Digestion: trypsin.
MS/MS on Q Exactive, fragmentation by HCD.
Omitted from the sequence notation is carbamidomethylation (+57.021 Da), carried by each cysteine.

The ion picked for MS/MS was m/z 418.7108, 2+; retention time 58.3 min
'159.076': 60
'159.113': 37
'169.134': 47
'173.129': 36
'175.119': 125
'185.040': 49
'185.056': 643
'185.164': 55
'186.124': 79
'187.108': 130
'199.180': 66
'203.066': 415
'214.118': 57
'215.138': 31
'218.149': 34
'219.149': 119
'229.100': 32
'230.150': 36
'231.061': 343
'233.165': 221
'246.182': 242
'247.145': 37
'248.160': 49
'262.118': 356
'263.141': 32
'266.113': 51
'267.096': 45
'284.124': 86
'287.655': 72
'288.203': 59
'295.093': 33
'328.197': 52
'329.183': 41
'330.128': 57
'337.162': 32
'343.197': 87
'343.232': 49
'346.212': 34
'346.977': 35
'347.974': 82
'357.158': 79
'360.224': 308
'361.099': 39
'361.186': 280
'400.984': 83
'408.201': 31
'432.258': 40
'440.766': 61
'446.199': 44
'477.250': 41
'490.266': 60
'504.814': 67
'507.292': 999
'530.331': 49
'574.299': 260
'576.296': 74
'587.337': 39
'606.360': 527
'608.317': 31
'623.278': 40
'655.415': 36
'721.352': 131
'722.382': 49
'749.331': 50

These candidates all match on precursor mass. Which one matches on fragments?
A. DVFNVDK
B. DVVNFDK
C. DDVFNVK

C - DDVFNVK.

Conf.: 0.98
Peak annotations: 246.182 (y2+), 360.224 (y3+), 507.292 (y4+), 606.360 (y5+), 231.061 (b2+), 330.128 (b3+), 343.197 (y3-NH3+), 490.266 (y4-NH3+), 203.066 (a2+), 186.124 (int NV-CO), 214.118 (int NV), 219.149 (int VF-CO), 247.145 (int VF), 262.118 (int FN), 361.186 (int VFN)